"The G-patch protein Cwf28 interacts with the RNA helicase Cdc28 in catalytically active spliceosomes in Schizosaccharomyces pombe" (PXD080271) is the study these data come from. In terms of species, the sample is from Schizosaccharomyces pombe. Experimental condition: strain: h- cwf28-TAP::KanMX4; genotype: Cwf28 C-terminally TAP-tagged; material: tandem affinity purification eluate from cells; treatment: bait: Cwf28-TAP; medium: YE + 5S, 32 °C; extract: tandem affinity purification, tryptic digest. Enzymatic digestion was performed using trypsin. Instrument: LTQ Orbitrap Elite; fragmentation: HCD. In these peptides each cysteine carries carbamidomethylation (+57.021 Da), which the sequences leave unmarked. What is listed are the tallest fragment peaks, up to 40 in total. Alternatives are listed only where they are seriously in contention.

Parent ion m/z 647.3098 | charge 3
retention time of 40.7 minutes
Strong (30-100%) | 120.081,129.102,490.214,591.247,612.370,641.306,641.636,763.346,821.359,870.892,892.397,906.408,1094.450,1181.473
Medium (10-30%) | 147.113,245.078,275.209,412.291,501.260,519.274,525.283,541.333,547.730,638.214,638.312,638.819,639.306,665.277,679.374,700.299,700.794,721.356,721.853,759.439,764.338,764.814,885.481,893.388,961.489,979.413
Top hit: KAVLEAFSDSEDEDEKK, probability 99%
Calculated mass: 1938.9058 Da
Error: +0.9 ppm
Intensity explained: 83%
Organism: Schizosaccharomyces pombe
Order taken from the database: D12-E13, D14-E15
Peak identities:
| m/z | ion |
|---|---|
| 147.113 | y1 |
| 275.209 | y2 |
| 519.274 | y4 |
| 763.346 | y6 |
| 892.397 | y7 |
| 979.413 | y8 |
| 490.214 | y8^2 |
| 1094.450 | y9 |
| 547.730 | y9^2 |
| 1181.473 | y10 |
| 591.247 | y10^2 |
| 700.299 | y12^2 |
| 764.814 | y13^2 |
| 821.359 | y14^2 |
| 870.892 | y15^2 |
| 906.408 | y16^2 |
| 412.291 | b4 |
| 541.333 | b5 |
| 612.370 | b6 |
| 759.439 | b7 |
| 961.489 | b9 |
| 129.102 | y1-H2O |
| 501.260 | y4-H2O |
| 641.306 | p-H2O^3 |
| 641.636 | p-NH3^3 |
| 245.078 | int. ED |
| 120.081 | Imm-F |
| 700.794 | y12^2+i |